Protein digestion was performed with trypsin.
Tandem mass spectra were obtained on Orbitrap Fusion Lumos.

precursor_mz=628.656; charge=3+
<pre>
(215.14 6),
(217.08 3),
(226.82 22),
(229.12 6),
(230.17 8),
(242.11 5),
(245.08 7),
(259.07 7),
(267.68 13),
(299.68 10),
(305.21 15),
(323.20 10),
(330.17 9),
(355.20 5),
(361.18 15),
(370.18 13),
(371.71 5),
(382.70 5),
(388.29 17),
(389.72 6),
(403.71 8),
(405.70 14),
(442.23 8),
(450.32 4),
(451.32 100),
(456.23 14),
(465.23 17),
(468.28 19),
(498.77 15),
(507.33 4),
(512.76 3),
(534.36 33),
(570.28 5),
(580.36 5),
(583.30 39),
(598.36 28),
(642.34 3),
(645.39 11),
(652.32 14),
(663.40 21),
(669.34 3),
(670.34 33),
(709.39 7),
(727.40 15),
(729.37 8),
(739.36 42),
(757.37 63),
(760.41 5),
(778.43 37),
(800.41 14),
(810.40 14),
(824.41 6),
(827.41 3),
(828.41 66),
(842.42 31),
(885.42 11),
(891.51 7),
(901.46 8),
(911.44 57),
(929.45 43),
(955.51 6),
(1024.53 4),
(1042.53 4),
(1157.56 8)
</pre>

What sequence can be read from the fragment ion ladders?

The precursor's neutral mass is 1882.946 Da, given m/z 628.656 and charge 3+.

y ladder from the C-terminus, baseline water + proton = 19.018:
y1 451.32: +432.30 = K(+304.21)
y2 598.36: +147.04 = M(+15.99)
y3 727.40: +129.04 = E
y4 842.42: +115.02 = D
y5 955.51: +113.09 = L/I
Remaining mass between the last y ion and MH+: 928.44 = residues left unassigned

The b-ion series, read from the N-terminus, with a start of 1.007 (one proton):
b1 468.28: +467.27 = Y with the terminal +304.21
b2 583.30: +115.02 = D
b3 670.34: +87.04 = S
b4 757.37: +87.03 = S
b5 828.41: +71.04 = A
b6 929.45: +101.04 = T
b7 1042.53: +113.08 = L/I
b8 1157.56: +115.03 = D
Last b -> MH+ - H2O (whole peptide): 708.38 = residues left unassigned

The match is the peptide [TMTpro]-YDSSATLDEM[Oxidation]K[TMTpro]. Its calculated mass is 1882.948 Da. Note that the steps do not separate L from I.

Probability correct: 99%
Peak identities: 451.32 y1 +K[TMTpro], 598.36 y2 +M[Oxidation], 299.68 y2 2+, 727.40 y3 +E, 842.42 y4 +D, 955.51 y5 +L, 468.28 b1 +[TMTpro]-Y, 583.30 b2 +D, 670.34 b3 +S, 757.37 b4 +S, 828.41 b5 +A, 929.45 b6 +T, 1042.53 b7 +L, 1157.56 b8 +D, 534.36 y2-CH4SO, 267.68 y2-CH4SO 2+, 663.40 y3-CH4SO, 709.39 y3-H2O, 355.20 y3-H2O 2+, 778.43 y4-CH4SO, 824.41 y4-H2O, 891.51 y5-CH4SO, 652.32 b3-H2O, 739.36 b4-H2O, 810.40 b5-H2O, 911.44 b6-H2O, 1024.53 b7-H2O, 642.34 a3, 729.37 a4, 800.41 a5, 901.46 a6, 215.14 internal TL, 217.08 internal DE-CO, 229.12 internal LD, 245.08 internal DE, 330.17 internal TLD, 305.21 tag ion